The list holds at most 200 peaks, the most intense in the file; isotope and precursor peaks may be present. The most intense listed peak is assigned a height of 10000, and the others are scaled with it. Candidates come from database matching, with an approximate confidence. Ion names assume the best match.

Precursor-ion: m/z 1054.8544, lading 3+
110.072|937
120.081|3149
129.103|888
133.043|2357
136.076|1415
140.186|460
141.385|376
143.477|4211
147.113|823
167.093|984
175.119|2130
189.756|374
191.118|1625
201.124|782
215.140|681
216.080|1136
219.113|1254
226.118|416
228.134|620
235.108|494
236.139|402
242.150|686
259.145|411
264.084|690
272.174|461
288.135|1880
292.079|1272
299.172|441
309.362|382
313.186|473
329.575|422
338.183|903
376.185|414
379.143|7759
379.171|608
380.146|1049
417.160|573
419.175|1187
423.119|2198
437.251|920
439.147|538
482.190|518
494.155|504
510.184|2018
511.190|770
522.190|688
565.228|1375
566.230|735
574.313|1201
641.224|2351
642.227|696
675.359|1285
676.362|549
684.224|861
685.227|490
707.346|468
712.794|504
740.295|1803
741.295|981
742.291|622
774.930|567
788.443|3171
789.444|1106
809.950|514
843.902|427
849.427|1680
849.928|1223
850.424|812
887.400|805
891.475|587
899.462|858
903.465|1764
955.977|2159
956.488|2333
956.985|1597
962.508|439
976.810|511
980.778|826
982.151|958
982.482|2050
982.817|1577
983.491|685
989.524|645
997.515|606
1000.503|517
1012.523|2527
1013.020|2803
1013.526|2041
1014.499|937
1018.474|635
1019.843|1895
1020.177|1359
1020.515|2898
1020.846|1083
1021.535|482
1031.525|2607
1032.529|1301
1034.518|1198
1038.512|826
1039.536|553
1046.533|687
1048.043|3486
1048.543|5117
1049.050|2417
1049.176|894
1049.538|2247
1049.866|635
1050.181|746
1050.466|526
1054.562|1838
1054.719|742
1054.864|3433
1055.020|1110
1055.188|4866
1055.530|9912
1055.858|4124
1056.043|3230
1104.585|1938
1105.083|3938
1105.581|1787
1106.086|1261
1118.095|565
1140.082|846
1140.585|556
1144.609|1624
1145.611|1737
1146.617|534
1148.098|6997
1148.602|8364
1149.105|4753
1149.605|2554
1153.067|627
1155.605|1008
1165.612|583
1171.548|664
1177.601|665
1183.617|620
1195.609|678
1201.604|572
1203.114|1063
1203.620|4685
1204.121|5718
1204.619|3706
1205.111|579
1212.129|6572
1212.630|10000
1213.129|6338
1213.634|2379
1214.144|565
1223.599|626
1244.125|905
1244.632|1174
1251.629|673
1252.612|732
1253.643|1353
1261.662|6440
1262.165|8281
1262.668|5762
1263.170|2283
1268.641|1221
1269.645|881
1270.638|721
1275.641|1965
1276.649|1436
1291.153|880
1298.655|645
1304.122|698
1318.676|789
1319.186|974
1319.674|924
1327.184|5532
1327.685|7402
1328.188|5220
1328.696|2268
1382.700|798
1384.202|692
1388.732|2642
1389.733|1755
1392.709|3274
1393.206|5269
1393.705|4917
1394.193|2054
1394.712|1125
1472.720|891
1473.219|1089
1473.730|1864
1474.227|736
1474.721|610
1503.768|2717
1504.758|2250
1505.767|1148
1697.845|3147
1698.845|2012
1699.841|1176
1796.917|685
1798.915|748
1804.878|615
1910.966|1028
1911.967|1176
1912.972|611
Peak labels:
* 175.12 = y1 +R
* 338.18 = y2 +Y
* 437.25 = y3 +V
* 574.31 = y4 +H
* 675.36 = y5 +T
* 788.44 = y6 +I
* 903.47 = y7 +D
* 1031.53 = y8 +Q
* 1144.61 = y9 +L
* 1275.64 = y10 +M
* 1388.73 = y11 +L
* 1503.77 = y12 +D
* 1697.85 = y13 +H(cam)
* 849.43 = y13 2+
* 1796.92 = y14 +V
* 1910.97 = y15 +N
* 955.98 = y15 2+
* 1012.52 = y16 2+ +I
* 1048.04 = y17 2+ +A
* 1104.59 = y18 2+ +L
* 1148.10 = y19 2+ +S
* 1212.13 = y20 2+ +Q
* 1261.66 = y21 2+ +V
* 1327.18 = y22 2+ +M
* 1392.71 = y23 2+ +M
* 1472.72 = y24 2+ +C(cam)
* 982.15 = y24 3+
* 219.11 = b2 +AF
* 379.14 = b3 +C(cam)
* 510.18 = b4 +M
* 641.22 = b5 +M
* 740.30 = b6 +V
* 1014.50 = y8-NH3
* 1039.54 = y17-NH3 2+
* 1203.11 = y20-H2O 2+
* 1203.62 = y20-NH3 2+
* 1318.68 = y22-NH3 2+
* 1384.20 = y23-NH3 2+
* 1050.47 = b9-H2O
* 191.12 = a2
* 482.19 = a4
* 1049.18 = p-NH3 3+
* 201.12 = SL internal
* 215.14 = IT internal
* 228.13 = VQ internal
* 242.15 = LQ internal
* 264.08 = C(cam)M-CO internal
* 292.08 = C(cam)M internal
* 299.17 = AIN internal
* 423.12 = C(cam)MM internal
* 439.15 = FC(cam)M internal
* 522.19 = C(cam)MMV internal
* 110.07 = imm(H)
* 120.08 = imm(F)
* 133.04 = imm(C(cam))
* 136.08 = imm(Y)
* 380.15 = b3 13C
* 511.19 = b4 13C
* 642.23 = b5 13C
* 676.36 = y5 13C
* 741.30 = b6 13C
* 789.44 = y6 13C
* 849.93 = y13 2+ 13C
* 850.42 = y13 2+ 13C2
* 982.48 = y24 3+ 13C
* 982.82 = y24 3+ 13C2
* 1013.02 = y16 2+ 13C
* 1013.53 = y16 2+ 13C2
* 1032.53 = y8 13C
* 1048.54 = y17 2+ 13C
* 1049.05 = y17 2+ 13C2
* 1105.08 = y18 2+ 13C
* 1105.58 = y18 2+ 13C2
* 1106.09 = y18 2+ 13C3
* 1145.61 = y9 13C
* 1146.62 = y9 13C2
* 1148.60 = y19 2+ 13C
* 1149.11 = y19 2+ 13C2
* 1149.61 = y19 2+ 13C3
* 1204.12 = y20-NH3 2+ 13C
* 1204.62 = y20-NH3 2+ 13C2
* 1205.11 = y20-NH3 2+ 13C3
* 1212.63 = y20 2+ 13C
* 1213.13 = y20 2+ 13C2
* 1213.63 = y20 2+ 13C3
* 1262.17 = y21 2+ 13C
* 1262.67 = y21 2+ 13C2
* 1263.17 = y21 2+ 13C3
* 1276.65 = y10 13C
* 1319.19 = y22-NH3 2+ 13C
* 1327.69 = y22 2+ 13C
* 1328.19 = y22 2+ 13C2
* 1328.70 = y22 2+ 13C3
* 1389.73 = y11 13C
* 1393.21 = y23 2+ 13C
* 1393.71 = y23 2+ 13C2
* 1473.22 = y24 2+ 13C
* 1473.73 = y24 2+ 13C2
* 1474.23 = y24 2+ 13C3
* 1698.85 = y13 13C
* 1699.84 = y13 13C2
* 1911.97 = y15 13C
* 1912.97 = y15 13C2
Proposed peptides:
  AFC(cam)MMVQSLAINVH(cam)DLMLQDITHVYR (prob. 0.90)
Molecular formula: C138H220N38O39S4; Monoisotopic mass: 3161.5283 Da; Mass error: +4.1 ppm; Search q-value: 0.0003; Residues whose order the peaks leave open: A1-F2

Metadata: Sample species: Caenorhabditis elegans. Recorded for this sample: treatment: BS3 cross-linking; dose: 0.5 mM BS3; extract: in-gel trypsin digest of cross-linked bands. enzyme=trypsin. Instrument = Orbitrap Ascend.